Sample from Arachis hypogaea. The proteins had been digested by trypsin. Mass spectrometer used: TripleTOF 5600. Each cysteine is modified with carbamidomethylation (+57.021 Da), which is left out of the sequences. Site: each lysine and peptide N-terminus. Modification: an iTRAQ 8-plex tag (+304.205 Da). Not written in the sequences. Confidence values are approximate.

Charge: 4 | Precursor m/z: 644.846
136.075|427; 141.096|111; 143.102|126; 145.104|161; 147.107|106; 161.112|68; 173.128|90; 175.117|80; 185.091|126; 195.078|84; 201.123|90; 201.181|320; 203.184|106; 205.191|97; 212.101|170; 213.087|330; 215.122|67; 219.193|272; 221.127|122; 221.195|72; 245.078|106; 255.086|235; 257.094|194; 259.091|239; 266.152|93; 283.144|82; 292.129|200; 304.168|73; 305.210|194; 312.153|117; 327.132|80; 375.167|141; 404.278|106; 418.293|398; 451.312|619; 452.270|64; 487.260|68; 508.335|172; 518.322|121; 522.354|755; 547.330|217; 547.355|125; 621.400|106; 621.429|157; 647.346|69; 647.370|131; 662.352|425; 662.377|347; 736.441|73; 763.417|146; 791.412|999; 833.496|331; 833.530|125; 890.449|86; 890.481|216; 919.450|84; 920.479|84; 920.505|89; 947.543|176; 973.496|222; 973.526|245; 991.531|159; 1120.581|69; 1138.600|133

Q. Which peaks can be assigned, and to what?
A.
y(1) +K 451.312
y(2) +A 522.354
y(3) +V 621.429
y(4) +D 736.441
y(5) +P 833.496
y(6) +N 947.543
b(1) +L 418.293
b(2) +E 547.330
b(3) +D 662.377
b(4) +E 791.412
b(5) +V 890.481
b(6) +T 991.531
b(7) +F 1138.600
b(6)-H2O 973.526
b(7)-H2O 1120.581
a(4) 763.417
int. VT-CO 173.128
int. PD-CO 185.091
int. VT 201.123
int. NP 212.101
int. PD 213.087
int. ED 245.078
int. YQ 292.129
int. PDV 312.153
int. NPD 327.132
imm. Y 136.075
intact tag 305.210

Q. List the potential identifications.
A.
1. LEDEVTFYQTVNPDVAK | firm

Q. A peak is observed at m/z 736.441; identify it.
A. m/z 736.441 corresponds to y(4), i.e. the last 4 residues (DVAK), charge 1+.

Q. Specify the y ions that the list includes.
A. y1, y2, y3, y4, y5 and y6.

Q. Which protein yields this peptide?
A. Protein disulfide-isomerase (Ahy_B08g094091, A0A444Y833), residues 246 to 262 (shared; other genes: 1).